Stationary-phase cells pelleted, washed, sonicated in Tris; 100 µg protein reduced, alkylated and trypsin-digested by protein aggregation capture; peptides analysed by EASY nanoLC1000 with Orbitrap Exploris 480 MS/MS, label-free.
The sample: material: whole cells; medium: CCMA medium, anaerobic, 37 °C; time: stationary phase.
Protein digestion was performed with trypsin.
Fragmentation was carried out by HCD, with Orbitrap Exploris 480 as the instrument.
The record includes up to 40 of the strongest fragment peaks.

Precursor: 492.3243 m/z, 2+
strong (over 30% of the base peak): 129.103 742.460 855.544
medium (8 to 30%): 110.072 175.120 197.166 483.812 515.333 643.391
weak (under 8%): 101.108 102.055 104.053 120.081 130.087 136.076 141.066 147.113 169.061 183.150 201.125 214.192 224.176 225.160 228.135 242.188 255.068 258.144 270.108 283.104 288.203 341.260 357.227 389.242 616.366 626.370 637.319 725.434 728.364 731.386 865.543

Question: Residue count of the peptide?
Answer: It contains 8 residues.

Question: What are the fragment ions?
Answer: y1 at 175.12 | y2 at 288.20 | y4 at 515.33 | y5 at 643.39 | y6 at 742.46 | y7 at 855.54 | b2 at 242.19 | b3 at 341.26 | y5-NH3 at 626.37 | y6-NH3 at 725.43 | b2-H2O at 224.18 | b2-NH3 at 225.16 | a1 at 101.11 | a2 at 214.19 | parent-NH3^2 at 483.81 | int. VQ at 228.14

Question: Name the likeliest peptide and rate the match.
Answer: KIVQNLLR (prob. 99%)